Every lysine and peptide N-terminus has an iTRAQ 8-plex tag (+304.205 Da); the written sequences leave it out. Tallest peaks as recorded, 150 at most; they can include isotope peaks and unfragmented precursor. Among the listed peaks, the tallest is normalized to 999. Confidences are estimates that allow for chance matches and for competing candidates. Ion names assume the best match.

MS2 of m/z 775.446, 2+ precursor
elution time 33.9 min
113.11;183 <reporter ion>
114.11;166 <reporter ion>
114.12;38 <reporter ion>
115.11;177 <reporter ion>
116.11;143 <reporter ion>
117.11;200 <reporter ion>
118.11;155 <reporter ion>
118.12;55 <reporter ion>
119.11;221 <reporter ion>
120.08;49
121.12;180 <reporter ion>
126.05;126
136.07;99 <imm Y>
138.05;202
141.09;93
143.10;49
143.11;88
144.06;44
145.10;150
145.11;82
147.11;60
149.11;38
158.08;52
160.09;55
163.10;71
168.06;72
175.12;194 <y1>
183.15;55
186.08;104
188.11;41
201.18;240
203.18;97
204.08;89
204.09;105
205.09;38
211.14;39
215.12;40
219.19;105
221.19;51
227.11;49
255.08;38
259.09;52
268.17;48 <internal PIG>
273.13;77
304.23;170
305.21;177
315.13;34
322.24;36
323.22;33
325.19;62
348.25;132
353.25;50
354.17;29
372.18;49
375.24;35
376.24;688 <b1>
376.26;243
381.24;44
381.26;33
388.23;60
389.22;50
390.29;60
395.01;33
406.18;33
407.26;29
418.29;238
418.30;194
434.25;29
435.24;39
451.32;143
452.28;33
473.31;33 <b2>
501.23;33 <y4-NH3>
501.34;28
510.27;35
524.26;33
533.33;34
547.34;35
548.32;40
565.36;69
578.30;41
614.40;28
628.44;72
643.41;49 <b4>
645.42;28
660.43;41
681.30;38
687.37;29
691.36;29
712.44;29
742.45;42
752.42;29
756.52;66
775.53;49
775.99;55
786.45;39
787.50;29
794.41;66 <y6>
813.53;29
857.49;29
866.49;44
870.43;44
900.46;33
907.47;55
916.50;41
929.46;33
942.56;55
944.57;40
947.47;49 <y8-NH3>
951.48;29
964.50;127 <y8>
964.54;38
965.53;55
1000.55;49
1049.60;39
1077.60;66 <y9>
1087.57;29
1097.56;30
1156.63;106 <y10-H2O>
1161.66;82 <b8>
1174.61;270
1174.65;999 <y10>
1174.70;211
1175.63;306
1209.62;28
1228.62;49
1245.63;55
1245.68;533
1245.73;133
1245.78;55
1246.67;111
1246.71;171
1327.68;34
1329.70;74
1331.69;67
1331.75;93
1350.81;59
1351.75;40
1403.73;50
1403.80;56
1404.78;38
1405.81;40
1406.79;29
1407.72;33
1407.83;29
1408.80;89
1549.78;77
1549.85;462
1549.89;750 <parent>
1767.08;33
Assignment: APIGIIYEVDR, 98%
Calculated mass: 1548.8818 Da | Intensity explained: 34% | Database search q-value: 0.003 | Source protein: Monovalent cation/H+ antiporter subunit D (TEU_09820, A0A097QVV3) | Protein's organism: Thermococcus eurythermalis | Measured neutral mass: 1548.877 Da

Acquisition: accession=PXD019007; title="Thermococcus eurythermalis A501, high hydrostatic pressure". The sample analysed here came from Thermococcus eurythermalis. Sample details: strain: A501; material: cells; medium: Thermococcales rich medium; genome: CP008887-CP008888. Proteolytic enzyme: trypsin. Measurements were performed with TripleTOF 5600 as the instrument.